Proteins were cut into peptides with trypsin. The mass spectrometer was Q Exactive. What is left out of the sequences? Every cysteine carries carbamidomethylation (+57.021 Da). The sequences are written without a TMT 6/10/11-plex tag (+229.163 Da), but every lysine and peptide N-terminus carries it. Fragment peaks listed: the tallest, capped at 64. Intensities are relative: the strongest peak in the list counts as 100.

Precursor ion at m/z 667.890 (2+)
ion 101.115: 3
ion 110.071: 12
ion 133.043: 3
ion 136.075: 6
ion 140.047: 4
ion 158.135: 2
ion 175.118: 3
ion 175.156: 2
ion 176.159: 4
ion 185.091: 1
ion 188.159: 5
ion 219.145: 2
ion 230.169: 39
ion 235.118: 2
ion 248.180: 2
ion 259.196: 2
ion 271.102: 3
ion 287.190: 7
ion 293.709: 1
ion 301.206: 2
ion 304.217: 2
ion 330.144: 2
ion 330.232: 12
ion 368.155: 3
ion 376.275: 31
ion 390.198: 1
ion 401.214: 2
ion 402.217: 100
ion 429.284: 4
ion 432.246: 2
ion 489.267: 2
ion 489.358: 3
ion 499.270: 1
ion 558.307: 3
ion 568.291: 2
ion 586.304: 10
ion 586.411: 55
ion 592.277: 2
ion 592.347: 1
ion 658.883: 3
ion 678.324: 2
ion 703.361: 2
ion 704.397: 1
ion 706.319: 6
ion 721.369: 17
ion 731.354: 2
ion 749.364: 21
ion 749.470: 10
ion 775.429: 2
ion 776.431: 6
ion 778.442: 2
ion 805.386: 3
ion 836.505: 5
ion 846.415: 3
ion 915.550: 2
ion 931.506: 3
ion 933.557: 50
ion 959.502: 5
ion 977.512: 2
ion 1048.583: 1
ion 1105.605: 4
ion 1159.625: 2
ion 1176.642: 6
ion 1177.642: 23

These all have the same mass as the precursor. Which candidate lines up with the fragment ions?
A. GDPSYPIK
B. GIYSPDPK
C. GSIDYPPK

GDPSYPIK, candidate A. Looking at matched b and y ions, we get 14 for A, 4 for B and 4 for C.

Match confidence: 0.99
Peak labels: 376.275 y(1); 489.358 y(2); 586.411 y(3); 749.470 y(4); 836.505 y(5); 933.557 y(6); 1048.583 y(7); 287.190 b(1); 402.217 b(2); 499.270 b(3); 586.304 b(4); 749.364 b(5); 846.415 b(6); 959.502 b(7); 915.550 y(6)-H2O; 568.291 b(4)-H2O; 731.354 b(5)-H2O; 259.196 a(1); 558.307 a(4); 721.369 a(5); 931.506 a(7); 658.883 prec-H2O++; 185.091 int PS; 136.075 immonium Y; 230.169 intact tag